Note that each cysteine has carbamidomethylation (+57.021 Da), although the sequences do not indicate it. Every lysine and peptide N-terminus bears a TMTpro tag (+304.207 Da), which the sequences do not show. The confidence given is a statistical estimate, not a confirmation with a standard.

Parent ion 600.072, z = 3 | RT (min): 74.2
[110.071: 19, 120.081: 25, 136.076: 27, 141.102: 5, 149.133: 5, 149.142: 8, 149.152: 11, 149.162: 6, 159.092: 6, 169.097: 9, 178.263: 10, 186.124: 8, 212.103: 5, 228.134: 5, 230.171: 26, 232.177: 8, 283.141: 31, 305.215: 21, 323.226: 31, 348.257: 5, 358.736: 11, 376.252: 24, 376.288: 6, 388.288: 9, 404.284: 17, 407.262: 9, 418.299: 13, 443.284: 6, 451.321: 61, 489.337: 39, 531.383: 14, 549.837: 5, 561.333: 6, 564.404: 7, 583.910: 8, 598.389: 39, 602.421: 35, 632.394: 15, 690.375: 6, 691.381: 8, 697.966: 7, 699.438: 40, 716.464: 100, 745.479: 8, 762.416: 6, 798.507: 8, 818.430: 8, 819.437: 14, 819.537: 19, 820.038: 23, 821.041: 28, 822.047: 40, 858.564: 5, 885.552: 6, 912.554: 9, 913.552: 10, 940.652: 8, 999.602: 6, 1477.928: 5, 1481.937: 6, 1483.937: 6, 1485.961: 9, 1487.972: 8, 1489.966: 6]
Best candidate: VLDILGKK
Confidence: high
Calculated mass: 1797.1909 Da
Explained intensity: 16%
Bonds covered: 5 of 7
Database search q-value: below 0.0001
Measured neutral mass: 1797.194 Da
Stretches of unproven order: L2-D3, G6-K7
Labelled peaks:
tag ion: 305.215
a(1): 376.288
b(1): 404.284
y(1): 451.321
y(5)²⁺: 583.910
b(3): 632.394
y(7)²⁺: 697.966
b(4): 745.479
b(5): 858.564
y(3): 940.652
Another precursor seems to contribute: ALINPANVTFK [z=3] - b(2) 489.337, y(2) 598.389, b(3) 602.421, y(3) 699.438, b(4) 716.464, y(4) 798.507, y(5) 912.554

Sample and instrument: The sample originates from Mus musculus. Experimental condition: material: heart. Protease for the digest: trypsin. Setup: Orbitrap Fusion Lumos, HCD.